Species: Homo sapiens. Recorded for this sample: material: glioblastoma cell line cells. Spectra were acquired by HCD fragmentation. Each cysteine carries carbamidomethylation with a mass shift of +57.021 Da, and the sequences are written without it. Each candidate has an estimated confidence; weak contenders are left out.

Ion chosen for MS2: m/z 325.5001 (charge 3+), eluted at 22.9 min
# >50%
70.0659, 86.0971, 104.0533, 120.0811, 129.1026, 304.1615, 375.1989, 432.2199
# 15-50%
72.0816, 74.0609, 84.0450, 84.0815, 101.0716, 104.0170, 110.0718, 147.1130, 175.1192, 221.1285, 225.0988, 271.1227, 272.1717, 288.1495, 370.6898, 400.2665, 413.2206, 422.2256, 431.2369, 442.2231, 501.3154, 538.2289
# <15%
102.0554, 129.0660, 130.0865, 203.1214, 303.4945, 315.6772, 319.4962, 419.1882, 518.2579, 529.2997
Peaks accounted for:
Imm-P	70.0659
Imm-T	74.0609
Imm-E-H2O	84.0450
internal GA-CO	101.0716
Imm-E	102.0554
Imm-M	104.0533
internal GA	129.0660
y1	175.1192
b2-NH3	271.1227
b2	288.1495
y2	304.1615
prec-H2O+++	319.4962
y3	375.1989
y8-H2O++	413.2206
y8++	422.2256
y4	432.2199
b4	442.2231
Putative IDs:
1) MRPGTGAER 0.99
Modifications: none; Chemical formula: C38H67N15O13S; Theoretical neutral mass: 973.4763 Da; Precursor mass error: +2.2 ppm; Share of listed intensity explained: 51%; Protein match: Pre-mRNA-processing factor 40 homolog A (PRPF40A, O75400); Position in protein: 1-9